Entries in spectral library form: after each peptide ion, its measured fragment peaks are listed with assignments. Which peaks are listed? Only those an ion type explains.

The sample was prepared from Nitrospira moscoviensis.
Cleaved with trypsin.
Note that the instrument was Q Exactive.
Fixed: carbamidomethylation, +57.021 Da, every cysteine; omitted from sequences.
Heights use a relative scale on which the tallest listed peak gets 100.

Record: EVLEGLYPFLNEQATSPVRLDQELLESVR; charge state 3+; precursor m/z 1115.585
229.118(22) b2; 237.122(3) y4-NH3^2+; 243.133(11) int(LE); 245.128(7) int(PF); 282.141(3) int(LEG-H2O); 300.154(29) int(LEG); 324.190(8) b3-H2O; 334.174(3) int(GLY);
342.201(9) b3; 361.217(10) y3; 413.235(4) int(LEGL); 453.236(5) b4-H2O; 510.254(9) b5-H2O; 528.264(9) b5; 613.350(7) a6; 641.346(6) b6;
716.429(6) y6; 812.443(3) y14-NH3^2+; 906.981(4) y16^2+; 971.012(9) y17^2+; 973.525(17) y8; 1092.559(8) y19^2+; 1140.589(4) y20-NH3^2+; 1149.106(5) y20^2+;
1222.627(12) y21^2+; 1262.148(9) y22-H2O^2+; 1271.171(100) y22^2+; 1344.186(6) y23-NH3^2+; 1352.697(31) y23^2+; 1437.750(14) y25^2+; 1438.241(36) y25^2+ 13C; 1502.255(7) y26^2+;
1558.795(5) y27^2+
P(correct): 90%

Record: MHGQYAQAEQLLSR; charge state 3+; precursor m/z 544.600
136.075(100) immonium Y; 158.091(22) y1-NH3; 173.091(15) int(AE-CO); 175.118(81) y1; 195.086(13) int(HG); 200.101(21) int(AQ); 201.085(23) int(AE); 201.122(17) int(LS);
242.149(14) int(QL); 245.122(24) y2-NH3; 262.150(77) y2; 269.106(41) b2; 299.685(15) y5-H2O^2+; 344.647(18) b6^2+; 375.233(57) y3; 454.185(47) b4;
488.315(68) y4; 598.367(14) y5-H2O; 599.355(28) y5-NH3; 616.373(72) y5; 617.244(60) b5; 688.282(49) b6; 745.416(55) y6; 816.459(53) y7;
927.474(13) y8-NH3; 944.515(35) y8
P(correct): 99%